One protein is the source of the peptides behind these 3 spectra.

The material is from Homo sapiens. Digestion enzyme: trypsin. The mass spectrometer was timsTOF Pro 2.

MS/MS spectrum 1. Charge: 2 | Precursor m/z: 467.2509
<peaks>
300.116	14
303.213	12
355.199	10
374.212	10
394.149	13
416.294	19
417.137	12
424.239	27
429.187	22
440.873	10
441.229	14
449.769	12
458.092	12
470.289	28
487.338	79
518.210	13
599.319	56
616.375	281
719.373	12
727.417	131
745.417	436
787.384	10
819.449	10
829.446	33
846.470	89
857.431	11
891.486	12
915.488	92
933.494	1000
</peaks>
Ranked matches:
* STEEAIRK (high, 99%)
Labelled peaks:
mz,ion
300.12,b3-H2O
303.21,y2
416.29,y3
487.34,y4
518.21,b5
616.38,y5
727.42,y6-H2O
745.42,y6
787.38,b7
829.45,y7-NH3
846.47,y7
933.49,precursor

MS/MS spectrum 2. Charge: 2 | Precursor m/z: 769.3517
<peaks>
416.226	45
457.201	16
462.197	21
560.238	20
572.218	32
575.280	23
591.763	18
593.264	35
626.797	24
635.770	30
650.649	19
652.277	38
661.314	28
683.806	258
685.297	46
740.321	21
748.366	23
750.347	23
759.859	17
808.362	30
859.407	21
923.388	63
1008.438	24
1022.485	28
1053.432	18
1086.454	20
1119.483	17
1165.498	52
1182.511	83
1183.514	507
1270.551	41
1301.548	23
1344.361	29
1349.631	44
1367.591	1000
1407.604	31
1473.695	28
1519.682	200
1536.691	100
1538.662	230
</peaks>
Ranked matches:
* GLPSPYN(+0.98)M(+15.99)SSAPGSR (fairly high, 95%)
Labelled peaks:
mz,ion
416.23,y4
462.20,y9^2
560.24,internal PSPYN(+0.98)
635.77,y12^2
808.36,y8
923.39,y9
1086.45,y10
1165.50,y11-H2O
1183.51,y11
1270.55,y12
1367.59,y13

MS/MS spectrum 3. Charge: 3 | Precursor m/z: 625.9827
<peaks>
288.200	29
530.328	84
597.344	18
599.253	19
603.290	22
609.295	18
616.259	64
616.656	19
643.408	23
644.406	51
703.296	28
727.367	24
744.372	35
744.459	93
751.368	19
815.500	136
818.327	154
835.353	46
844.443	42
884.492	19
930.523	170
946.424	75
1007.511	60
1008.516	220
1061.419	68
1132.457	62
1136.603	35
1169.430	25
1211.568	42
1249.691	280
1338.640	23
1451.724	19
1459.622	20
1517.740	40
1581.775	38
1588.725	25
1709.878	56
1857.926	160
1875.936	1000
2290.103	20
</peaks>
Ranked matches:
* GRSEADSDKN(+0.98)ATILELR (high, 98%)
Labelled peaks:
mz,ion
288.20,y2
530.33,y4
599.25,b6-NH3
616.26,b6
643.41,y5
703.30,b7
744.46,y6
815.50,y7
818.33,b8
930.52,y8
946.42,b9
1588.73,b15
1875.94,precursor

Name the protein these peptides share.
Desmoplakin (DSP, P15924).